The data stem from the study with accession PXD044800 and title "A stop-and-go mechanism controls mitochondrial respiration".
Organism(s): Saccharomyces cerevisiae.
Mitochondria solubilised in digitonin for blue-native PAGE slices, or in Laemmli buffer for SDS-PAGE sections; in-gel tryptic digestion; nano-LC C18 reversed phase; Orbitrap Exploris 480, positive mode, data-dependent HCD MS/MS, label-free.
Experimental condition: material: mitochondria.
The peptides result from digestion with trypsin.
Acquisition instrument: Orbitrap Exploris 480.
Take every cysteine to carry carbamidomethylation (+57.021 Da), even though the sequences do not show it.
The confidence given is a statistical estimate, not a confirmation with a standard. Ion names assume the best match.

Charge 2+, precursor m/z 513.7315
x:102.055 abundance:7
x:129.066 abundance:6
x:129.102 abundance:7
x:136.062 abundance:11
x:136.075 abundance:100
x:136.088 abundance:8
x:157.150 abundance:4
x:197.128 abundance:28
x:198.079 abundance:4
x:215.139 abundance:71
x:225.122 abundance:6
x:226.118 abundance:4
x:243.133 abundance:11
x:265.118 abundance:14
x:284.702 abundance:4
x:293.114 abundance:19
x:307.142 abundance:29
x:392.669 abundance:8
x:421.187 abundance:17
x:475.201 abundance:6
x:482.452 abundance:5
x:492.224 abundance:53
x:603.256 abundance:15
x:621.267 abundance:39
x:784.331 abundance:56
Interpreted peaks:
307.142 → y2 +CK
421.187 → y3 +N
492.224 → y4 +A
621.267 → y5 +E
784.331 → y6 +Y
392.669 → y6^2
243.133 → b2 +EI
129.102 → y1-18
475.201 → y4-17
603.256 → y5-18
225.122 → b2-18
102.055 → a1
215.139 → a2
265.118 → internal YE-28
293.114 → internal YE
136.075 → Imm-Y
Candidates, best first:
1) EIYEANCK, probability 99%
Modified residues: only the fixed ones; Calculated mass: 1025.4488 Da; Precursor mass error: -0.3 ppm; Bond coverage: 5 of 7; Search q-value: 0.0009; Protein match: Large ribosomal subunit protein uL22m (MRPL22, P53881); Protein positions: 119-126; Taxon: Saccharomyces cerevisiae